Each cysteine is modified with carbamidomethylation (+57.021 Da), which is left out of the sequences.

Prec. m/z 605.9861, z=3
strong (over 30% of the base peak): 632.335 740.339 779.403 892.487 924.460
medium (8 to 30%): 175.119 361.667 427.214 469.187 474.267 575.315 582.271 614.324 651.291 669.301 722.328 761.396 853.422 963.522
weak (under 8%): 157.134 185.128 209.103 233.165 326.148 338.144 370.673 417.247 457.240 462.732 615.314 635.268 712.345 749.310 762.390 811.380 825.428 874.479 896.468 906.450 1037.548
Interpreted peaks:
mz,ion
157.134,internal AL-CO
175.119,y1
185.128,internal AL
209.103,b2
326.148,b6-H2O++
338.144,b3
361.667,b7-H2O++
370.673,b7++
417.247,y3
427.214,b8++
457.240,y4-NH3
462.732,b9++
469.187,b4
474.267,y4
575.315,y5
582.271,b5
614.324,y6-H2O
615.314,y6-NH3
632.335,y6
651.291,b6-H2O
669.301,b6
712.345,a7
722.328,b7-H2O
740.339,b7
761.396,y7-H2O
779.403,y7
825.428,a8
853.422,b8
874.479,y8-H2O
892.487,y8
896.468,a9
906.450,b9-H2O
924.460,b9
963.522,y9
1037.548,b10
Possible identities:
  HAEMLSALALFGTGLER	99%
Modified residues: none | Theoretical neutral mass: 1814.9349 Da | Precursor error: +0.9 ppm | Backbone bonds with an ion: 14 of 16 | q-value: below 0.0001 | Protein match: Adenylosuccinate lyase (B9G79_09340, A0A1Z3N8F3) | Precursor neutral mass: 1814.936 Da | Residues the ladder does not order: H1-A2, L15-E16

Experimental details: Experimental condition: organism: Bdellovibrio bacteriovorus; material: cells; extract: whole cell extract; method: Q Exactive, HCD, 120 min gradient. The peptides result from digestion with trypsin. Which fragmentation method? HCD.